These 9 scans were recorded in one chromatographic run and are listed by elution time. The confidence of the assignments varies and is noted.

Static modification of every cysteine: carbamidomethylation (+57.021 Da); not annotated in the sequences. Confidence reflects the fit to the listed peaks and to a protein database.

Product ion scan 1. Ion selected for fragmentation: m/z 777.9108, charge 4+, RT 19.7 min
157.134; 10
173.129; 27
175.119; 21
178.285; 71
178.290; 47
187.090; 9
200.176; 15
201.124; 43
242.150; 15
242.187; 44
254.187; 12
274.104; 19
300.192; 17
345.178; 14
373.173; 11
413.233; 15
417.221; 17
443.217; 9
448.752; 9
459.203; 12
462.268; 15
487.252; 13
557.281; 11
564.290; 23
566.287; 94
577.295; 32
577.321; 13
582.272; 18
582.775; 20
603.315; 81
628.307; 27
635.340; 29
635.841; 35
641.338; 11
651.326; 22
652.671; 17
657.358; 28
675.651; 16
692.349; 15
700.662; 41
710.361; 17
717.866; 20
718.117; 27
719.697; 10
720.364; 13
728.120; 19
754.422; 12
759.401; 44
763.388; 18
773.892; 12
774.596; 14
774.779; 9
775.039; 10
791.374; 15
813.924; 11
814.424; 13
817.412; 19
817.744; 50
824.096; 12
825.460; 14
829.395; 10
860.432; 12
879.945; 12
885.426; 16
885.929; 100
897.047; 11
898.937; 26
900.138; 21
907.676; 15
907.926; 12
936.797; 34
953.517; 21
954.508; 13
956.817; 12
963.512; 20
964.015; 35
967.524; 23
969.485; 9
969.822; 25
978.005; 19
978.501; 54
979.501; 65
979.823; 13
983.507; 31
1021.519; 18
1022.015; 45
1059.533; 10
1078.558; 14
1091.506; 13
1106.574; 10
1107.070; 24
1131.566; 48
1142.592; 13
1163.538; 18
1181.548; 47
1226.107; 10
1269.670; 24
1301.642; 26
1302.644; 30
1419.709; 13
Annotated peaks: no assignments
Proposed peptide: no peptide assigned

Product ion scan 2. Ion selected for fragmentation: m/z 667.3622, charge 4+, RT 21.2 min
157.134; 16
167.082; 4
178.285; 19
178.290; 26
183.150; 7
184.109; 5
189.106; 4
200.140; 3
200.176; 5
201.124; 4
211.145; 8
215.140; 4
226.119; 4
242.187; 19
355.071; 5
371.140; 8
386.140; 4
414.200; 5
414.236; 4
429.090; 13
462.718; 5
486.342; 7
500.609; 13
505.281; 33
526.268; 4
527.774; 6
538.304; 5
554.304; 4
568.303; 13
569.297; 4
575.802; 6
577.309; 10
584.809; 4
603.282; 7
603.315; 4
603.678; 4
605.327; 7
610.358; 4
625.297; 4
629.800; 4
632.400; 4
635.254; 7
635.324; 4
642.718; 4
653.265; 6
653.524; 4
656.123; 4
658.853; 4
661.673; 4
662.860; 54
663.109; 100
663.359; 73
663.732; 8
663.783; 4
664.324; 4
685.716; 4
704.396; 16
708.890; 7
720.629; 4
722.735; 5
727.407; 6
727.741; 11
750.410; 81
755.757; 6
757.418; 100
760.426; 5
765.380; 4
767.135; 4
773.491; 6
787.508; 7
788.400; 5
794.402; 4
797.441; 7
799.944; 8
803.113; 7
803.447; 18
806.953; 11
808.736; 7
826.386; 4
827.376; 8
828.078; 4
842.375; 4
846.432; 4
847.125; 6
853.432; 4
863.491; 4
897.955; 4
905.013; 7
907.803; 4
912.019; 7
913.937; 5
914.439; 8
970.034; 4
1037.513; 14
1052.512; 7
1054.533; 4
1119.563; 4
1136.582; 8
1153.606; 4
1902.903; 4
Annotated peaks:
y4 486.342
y7 +TTV 787.508
y12 2+ 708.890
y13 2+ +P 757.418
y13 3+ 505.281
y14 2+ +V 806.953
y14 3+ 538.304
y15 2+ +L 863.491
y16 2+ +P 912.019
y20 3+ 727.407
y21 3+ +V 760.426
y22 3+ +Q 803.113
b10 1054.533
b10 2+ 527.774
b11 +V 1153.606
b11 2+ 577.309
b3-NH3 371.140
b8-H2O 826.386
b8-NH3 827.376
b9-NH3 2+ 462.718
b10-NH3 1037.513
b11-NH3 1136.582
b11-H2O 2+ 568.303
parent-H2O 4+ 662.860
parent-NH3 4+ 663.109
internal PL-CO 183.150
internal TV 201.124
internal PL 211.145
parent-NH3 4+ isotope 663.359
y20 3+ isotope 727.741
y22 3+ isotope 803.447
Proposed peptide: QMQVGGKDPLVPE[+14.0157]ENDKTTVIALR[+14.0157]
Confidence: 10%
Other contenders: QMQVGGKDPLVPEE[+14.0157]NDKTTVIALR[+14.0157] 10%; QMQVGGKDPLVPE[+14.0157]E[+14.0157]NDKTTVIALR 5%

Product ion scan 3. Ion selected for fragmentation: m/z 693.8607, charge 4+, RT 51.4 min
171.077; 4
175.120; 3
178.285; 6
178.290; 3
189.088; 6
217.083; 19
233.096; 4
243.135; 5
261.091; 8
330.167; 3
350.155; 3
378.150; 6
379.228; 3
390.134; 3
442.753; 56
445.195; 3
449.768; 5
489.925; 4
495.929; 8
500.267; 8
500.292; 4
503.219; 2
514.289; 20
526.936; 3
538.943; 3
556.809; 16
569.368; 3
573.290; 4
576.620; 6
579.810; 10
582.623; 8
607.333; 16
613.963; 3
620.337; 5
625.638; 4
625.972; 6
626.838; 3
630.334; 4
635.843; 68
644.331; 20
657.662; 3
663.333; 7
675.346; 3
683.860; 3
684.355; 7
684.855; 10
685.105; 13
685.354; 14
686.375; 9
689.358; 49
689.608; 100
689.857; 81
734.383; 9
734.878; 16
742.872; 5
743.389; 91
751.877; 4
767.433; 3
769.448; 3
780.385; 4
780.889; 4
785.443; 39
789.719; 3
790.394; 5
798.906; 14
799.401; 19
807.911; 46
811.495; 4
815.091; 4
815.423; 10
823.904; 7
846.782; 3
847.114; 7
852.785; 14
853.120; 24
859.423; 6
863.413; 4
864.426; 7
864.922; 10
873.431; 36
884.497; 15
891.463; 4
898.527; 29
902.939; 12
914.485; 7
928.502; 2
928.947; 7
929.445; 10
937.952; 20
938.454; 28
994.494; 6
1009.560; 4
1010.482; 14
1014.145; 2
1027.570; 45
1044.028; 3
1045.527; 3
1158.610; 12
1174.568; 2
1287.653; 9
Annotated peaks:
y1 +R 175.120
y7 884.497
y7 2+ 442.753
y8 2+ +D 500.267
y9 2+ +I 556.809
y10 2+ +T 607.333
y11 2+ +G 635.843
y13 2+ +TN 743.389
y13 3+ 495.929
y14 2+ +E 807.911
y14 3+ 538.943
y15 2+ +M 873.431
y15 3+ 582.623
y16 2+ +E 937.952
y16 3+ 625.638
y17 2+ +I 994.494
y17 3+ 663.333
y18 2+ +V 1044.028
y21 3+ +DKL 815.091
y22 3+ +L 852.785
b2 +TD 217.083
b3 +L 330.167
b4 +D 445.195
b5 +K 573.290
b6 +L 686.375
b7 +V 785.443
b8 +I 898.527
b8 2+ 449.768
b9 +E 1027.570
b9 2+ 514.289
b10 +M 1158.610
b10 2+ 579.810
b11 +E 1287.653
b11 2+ 644.331
b13 2+ +TN 751.877
b14 2+ +G 780.385
y11-H2O 2+ 626.838
y12-H2O 2+ 683.860
y12-NH3 2+ 684.355
y13-H2O 2+ 734.383
y13-NH3 2+ 734.878
y14-H2O 2+ 798.906
y14-NH3 2+ 799.401
y15-H2O 2+ 864.426
y15-NH3 2+ 864.922
y16-H2O 2+ 928.947
y16-NH3 2+ 929.445
b7-H2O 767.433
b9-H2O 1009.560
b13-H2O 2+ 742.872
a2 189.088
parent-H2O 4+ 689.358
parent-NH3 4+ 689.608
internal EM-CO 233.096
internal IE 243.135
internal EM 261.091
internal EME 390.134
internal IEME 503.219
y16 3+ isotope 625.972
y12-NH3 2+ isotope 684.855
y12-NH3 2+ 2nd isotope 685.354
parent-NH3 4+ isotope 689.857
b14 2+ isotope 780.889
y21 3+ isotope 815.423
y22 3+ isotope 853.120
y16 2+ isotope 938.454
Proposed peptide: TDLDKLVIEMETNGTIDPE[+14.0157]EAIRR
Confidence: 35%
Other contenders: TDLDKLVIEMETNGTIDPEE[+14.0157]AIRR 35%; TDLDKLVIEMETNGTIDPEEAIR[+14.0157]R 15%
Protein: DNA-directed RNA polymerase subunit alpha (rpoA, P0A7Z6)
Organism: Escherichia coli

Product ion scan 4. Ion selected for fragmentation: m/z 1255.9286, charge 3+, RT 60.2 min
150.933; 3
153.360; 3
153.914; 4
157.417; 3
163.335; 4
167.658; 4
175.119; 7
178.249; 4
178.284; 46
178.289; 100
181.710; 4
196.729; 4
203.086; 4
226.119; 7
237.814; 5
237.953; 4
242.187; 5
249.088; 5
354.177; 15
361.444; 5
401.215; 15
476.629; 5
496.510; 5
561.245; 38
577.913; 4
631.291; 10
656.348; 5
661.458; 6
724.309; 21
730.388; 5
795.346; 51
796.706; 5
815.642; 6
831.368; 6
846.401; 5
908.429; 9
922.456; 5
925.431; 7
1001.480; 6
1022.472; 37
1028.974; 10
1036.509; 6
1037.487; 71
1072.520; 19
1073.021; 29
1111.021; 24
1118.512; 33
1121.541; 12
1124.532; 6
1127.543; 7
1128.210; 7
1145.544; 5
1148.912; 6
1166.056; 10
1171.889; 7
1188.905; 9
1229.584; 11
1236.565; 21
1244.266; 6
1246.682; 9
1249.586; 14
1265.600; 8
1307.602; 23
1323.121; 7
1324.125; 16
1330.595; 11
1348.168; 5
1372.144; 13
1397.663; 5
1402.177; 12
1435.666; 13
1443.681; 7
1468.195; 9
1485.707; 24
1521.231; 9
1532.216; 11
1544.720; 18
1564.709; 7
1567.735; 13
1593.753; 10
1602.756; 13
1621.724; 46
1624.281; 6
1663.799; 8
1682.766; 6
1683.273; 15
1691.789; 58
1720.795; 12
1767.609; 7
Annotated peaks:
y1 +R 175.119
y3 +PE 401.215
y4 +C 561.245
y5 +Y 724.309
y6 +A 795.346
y7 +I 908.429
y8 +N 1022.472
y9 +V 1121.541
y10 +D 1236.565
y11 +A 1307.602
y12 +Q 1435.666
y13 +E 1564.709
y14 +G 1621.724
y15 +V 1720.795
y18 2+ +PQQ 1037.487
y19 2+ +F 1111.021
y23 2+ 1324.125
y24 2+ +R 1402.177
y26 2+ +EM 1532.216
y27 2+ +A 1567.735
y28 2+ +L 1624.281
b2 +MA 203.086
b5 +EWL 631.291
b7 +AE 831.368
b9 +MR 1118.512
b11 +PD 1330.595
b12 +L 1443.681
b13 +T 1544.720
b14 +F 1691.789
b14 2+ 846.401
b18 2+ 1072.520
b21 2+ +GEQ 1229.584
b24 2+ +ADV 1372.144
b26 2+ +NI 1485.707
b27 2+ +A 1521.231
b28 2+ +Y 1602.756
b29 2+ +C 1682.766
y18-NH3 2+ 1028.974
b28-H2O 2+ 1593.753
a14 1663.799
parent-H2O 3+ 1249.586
internal PQ 226.119
internal PQQ 354.177
b18 2+ isotope 1073.021
b29 2+ isotope 1683.273
Proposed peptide: MAEWLAEMRPDLTFPQQVGEQADVNIAYCPER isolated at M+1
Confidence: 99%
Modifications: only the fixed ones
Protein: UDP-N-acetyl-D-mannosamine dehydrogenase (wecC, P67066)
Organism: Escherichia coli
Residues whose order the peaks leave open: M1-A2, E3-W4, P10-D11, P15-Q17, P30-E31

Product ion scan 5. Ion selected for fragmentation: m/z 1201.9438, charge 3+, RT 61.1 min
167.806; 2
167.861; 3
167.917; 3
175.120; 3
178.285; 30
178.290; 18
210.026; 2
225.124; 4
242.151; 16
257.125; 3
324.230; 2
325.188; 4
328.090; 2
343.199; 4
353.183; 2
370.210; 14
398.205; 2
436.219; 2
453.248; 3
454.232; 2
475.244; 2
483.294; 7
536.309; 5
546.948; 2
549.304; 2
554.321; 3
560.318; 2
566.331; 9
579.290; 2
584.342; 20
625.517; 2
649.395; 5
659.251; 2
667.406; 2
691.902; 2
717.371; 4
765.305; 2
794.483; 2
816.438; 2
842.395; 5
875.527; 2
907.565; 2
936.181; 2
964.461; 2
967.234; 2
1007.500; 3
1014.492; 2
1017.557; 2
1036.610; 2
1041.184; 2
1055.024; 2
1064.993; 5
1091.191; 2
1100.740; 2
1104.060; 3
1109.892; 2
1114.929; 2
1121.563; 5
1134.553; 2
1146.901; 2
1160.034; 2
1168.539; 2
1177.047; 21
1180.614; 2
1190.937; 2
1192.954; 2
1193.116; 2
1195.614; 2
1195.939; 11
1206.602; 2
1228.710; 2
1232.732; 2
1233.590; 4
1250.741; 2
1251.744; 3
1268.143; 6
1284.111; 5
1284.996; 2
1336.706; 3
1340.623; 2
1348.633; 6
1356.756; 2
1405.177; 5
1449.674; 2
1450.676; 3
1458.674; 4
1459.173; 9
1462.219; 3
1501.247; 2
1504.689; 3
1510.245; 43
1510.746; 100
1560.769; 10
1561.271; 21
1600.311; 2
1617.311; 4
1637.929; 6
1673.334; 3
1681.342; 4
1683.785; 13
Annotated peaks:
y1 +R 175.120
y3 +NW 475.244
y5 +LE 717.371
y6 +V 816.438
y17 2+ 1064.993
y24 2+ 1462.219
y25 2+ +P 1510.746
y26 2+ +T 1561.271
y28 3+ +QL 1121.563
b2 +IQ 242.151
b3 +Q 370.210
b4 +L 483.294
b5 +T 584.342
b7 +PI 794.483
b8 +L 907.565
b9 +E 1036.610
b11 +TL 1250.741
y19-H2O 2+ 1168.539
y22-NH3 2+ 1340.623
y28-NH3 2+ 1673.334
b2-NH3 225.124
b3-NH3 353.183
b5-H2O 566.331
b11-H2O 1232.732
parent-H2O 3+ 1195.939
internal QQ 257.125
internal PIL 324.230
internal QLT-H2O 325.188
internal QLT 343.199
internal PILET 554.321
internal PILETL 667.406
b11 isotope 1251.744
Proposed peptide: IQQLTPILETLPQSDELPH[+15.9949]CEETVVLENWR
Confidence: 15%
Other contenders: IQQLTPILETLPQSDELP[+15.9949]HCEETVVLENWR 10%

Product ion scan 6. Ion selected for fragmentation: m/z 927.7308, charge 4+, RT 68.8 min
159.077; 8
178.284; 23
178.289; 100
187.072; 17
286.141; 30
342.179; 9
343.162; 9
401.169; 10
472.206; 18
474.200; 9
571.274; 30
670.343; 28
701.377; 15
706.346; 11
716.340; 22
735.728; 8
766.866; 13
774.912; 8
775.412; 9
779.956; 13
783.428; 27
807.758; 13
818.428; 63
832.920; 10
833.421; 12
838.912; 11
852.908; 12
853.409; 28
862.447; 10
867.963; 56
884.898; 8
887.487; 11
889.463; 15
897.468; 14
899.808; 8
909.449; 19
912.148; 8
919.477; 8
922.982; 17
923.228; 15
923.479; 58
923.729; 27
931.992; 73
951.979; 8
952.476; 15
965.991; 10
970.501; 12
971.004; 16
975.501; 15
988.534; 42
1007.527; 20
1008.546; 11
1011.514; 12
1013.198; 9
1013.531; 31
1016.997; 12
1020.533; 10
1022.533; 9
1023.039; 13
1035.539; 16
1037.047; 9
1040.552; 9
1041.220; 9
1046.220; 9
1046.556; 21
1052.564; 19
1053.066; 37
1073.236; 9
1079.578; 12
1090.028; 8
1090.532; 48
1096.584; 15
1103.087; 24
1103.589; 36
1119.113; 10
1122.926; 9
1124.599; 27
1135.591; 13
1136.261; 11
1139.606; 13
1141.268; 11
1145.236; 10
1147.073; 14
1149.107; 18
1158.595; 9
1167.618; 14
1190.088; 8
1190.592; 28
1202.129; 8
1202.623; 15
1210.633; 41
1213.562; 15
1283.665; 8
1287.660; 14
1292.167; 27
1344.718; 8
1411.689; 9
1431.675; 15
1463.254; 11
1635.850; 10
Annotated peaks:
y8 887.487
y12 1344.718
y13 2+ +G 701.377
y14 2+ +F 774.912
y15 +S 1635.850
y15 2+ 818.428
y16 2+ +V 867.963
y17 2+ +Q 931.992
y18 2+ +L 988.534
y19 2+ +Q 1052.564
y20 2+ +T 1103.087
y20 3+ 735.728
y22 2+ +SQ 1210.633
y23 2+ +Y 1292.167
y26 3+ +NNL 975.501
y27 3+ +L 1013.198
y28 3+ +V 1046.220
y31 3+ +GEV 1141.268
b2 +DA 187.072
b3 +V 286.141
b4 +G 343.162
b5 +E 472.206
b6 +V 571.274
b7 +V 670.343
b8 +L 783.428
b9 +N 897.468
b10 +N 1011.514
b11 +L 1124.599
b12 +Y 1287.660
y17-NH3 2+ 923.479
y21-NH3 2+ 1158.595
y22-NH3 2+ 1202.129
a2 159.077
parent-H2O 4+ 922.982
parent-NH3 4+ 923.228
internal LNN 342.179
y14 2+ isotope 775.412
y27 3+ isotope 1013.531
y28 3+ isotope 1046.556
y19 2+ isotope 1053.066
y20 2+ isotope 1103.589
y22-NH3 2+ isotope 1202.623
Proposed peptide: DAVGEVVLNNLYSQTQLQVSFGINMVALHHGQPK isolated at M+1
Confidence: 90%
Modifications: none
Protein: DNA gyrase subunit A (gyrA, P0AES4)
Organism: Escherichia coli
Residues whose order the peaks leave open: D1-A2, S13-Q14, I23-V26, A27-K34

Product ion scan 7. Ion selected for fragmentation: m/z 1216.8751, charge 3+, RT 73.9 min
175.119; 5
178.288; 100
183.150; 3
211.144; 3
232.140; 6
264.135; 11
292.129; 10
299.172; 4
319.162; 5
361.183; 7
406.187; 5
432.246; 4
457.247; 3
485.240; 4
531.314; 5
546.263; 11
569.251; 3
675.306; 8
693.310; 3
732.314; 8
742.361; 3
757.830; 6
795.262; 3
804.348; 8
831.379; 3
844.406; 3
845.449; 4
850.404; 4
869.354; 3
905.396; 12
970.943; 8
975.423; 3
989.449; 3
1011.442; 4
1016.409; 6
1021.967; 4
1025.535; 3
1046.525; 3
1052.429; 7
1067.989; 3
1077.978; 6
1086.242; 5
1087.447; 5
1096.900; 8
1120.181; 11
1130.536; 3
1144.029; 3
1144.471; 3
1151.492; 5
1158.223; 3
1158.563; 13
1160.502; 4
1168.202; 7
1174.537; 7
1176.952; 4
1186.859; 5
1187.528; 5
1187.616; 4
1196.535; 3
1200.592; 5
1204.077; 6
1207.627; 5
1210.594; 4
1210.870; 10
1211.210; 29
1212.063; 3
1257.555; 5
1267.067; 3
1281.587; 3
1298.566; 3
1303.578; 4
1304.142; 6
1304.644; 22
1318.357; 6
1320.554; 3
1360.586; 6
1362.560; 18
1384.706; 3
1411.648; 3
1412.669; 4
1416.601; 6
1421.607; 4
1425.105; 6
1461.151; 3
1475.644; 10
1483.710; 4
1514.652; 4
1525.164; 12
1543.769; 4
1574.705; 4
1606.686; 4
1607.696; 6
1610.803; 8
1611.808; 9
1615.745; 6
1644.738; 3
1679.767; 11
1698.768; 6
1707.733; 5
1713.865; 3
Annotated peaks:
y1 +R 175.119
y2 +G 232.140
y3 +E 361.183
y5 +GQ 546.263
y6 +E 675.306
y7 +E 804.348
y8 +T 905.396
y9 +M[+15.9949] 1052.429
y11 +FY 1362.560
y12 +L 1475.644
y13 +M 1606.686
y14 +T 1707.733
y17 2+ +GNA 975.423
b10 1016.409
b11 +A 1087.447
b12 +G 1144.471
b13 +L 1257.555
b15 +QE 1514.652
b17 +LA 1698.768
y10-CH4SO 1151.492
y11-CH4SO 1298.566
y12-CH4SO 1411.648
y21-NH3 2+ 1187.528
parent-NH3 3+ 1210.870
internal ALN 299.172
parent-NH3 3+ isotope 1211.210
y13 isotope 1607.696
Proposed peptide: AALNADCDGQAGLQELAGNATMLFYM[+15.9949]TEEGQEGR isolated at M+1
Confidence: 70%
Other contenders: AALNADCDGQAGLQELAGN[+0.9840]ATMLFYM[+15.9949]TEEGQEGR 15%
Protein: 1,4-dihydroxy-2-naphthoyl-CoA synthase (menB, P0ABU0)
Organism: Escherichia coli

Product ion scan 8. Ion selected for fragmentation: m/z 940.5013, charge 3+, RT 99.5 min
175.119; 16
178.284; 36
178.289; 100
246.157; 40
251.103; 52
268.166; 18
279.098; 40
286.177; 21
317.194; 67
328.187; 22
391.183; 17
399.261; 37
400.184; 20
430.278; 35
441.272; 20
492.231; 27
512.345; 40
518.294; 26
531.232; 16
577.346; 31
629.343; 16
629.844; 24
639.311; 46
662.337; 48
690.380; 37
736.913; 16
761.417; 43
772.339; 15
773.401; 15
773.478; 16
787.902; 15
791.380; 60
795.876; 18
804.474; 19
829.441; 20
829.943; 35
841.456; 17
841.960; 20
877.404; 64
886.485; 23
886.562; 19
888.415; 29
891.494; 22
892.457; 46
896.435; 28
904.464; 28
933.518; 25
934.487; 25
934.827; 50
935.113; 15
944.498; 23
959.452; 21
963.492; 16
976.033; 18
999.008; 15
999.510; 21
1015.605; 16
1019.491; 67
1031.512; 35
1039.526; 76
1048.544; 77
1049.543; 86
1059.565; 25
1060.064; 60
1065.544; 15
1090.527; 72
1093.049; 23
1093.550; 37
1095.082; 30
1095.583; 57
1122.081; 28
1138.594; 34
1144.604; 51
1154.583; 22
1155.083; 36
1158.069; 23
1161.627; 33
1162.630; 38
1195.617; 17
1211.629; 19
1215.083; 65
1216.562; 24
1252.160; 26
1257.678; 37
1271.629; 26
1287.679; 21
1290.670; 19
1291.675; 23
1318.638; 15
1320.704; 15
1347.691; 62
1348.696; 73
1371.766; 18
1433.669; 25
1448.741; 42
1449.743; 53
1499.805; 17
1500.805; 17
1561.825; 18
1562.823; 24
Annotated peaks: no assignments
Proposed peptide: unknown

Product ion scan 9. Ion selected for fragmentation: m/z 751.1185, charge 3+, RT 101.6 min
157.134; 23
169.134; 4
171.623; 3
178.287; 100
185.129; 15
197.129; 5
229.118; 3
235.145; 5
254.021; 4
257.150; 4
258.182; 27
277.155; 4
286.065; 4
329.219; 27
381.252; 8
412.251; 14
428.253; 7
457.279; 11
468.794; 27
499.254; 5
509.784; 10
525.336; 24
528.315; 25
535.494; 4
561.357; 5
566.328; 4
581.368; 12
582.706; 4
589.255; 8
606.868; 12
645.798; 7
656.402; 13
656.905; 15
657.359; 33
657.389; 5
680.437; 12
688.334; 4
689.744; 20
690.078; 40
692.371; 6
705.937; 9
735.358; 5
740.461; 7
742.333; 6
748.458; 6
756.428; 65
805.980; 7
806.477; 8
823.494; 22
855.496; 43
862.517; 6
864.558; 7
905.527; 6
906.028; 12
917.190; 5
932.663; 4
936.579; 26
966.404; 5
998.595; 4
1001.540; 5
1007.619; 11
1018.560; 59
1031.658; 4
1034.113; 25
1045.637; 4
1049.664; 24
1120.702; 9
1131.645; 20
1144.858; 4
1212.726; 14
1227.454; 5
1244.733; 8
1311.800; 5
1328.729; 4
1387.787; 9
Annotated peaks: no assignments
Proposed peptide: unknown

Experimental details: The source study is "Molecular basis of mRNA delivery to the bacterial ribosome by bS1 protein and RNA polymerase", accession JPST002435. The material is from Escherichia coli. The study examines how the 30S ribosomal subunit is recruited to mRNAs by ribosomal protein bS1 and RNA polymerase, combining cryo-EM, single-molecule fluorescence and whole-cell cross-linking mass spectrometry. These runs are peptide size-exclusion fractions of one cross-linked E. coli sample enriched by RNA polymerase (RpoB) pull-down, each injected once or twice. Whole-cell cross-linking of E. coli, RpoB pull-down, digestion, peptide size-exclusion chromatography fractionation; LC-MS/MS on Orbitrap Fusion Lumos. Sample conditions: fraction: peptide SEC fraction 6. Proteolysis: trypsin. These are HCD spectra acquired on Orbitrap Fusion Lumos.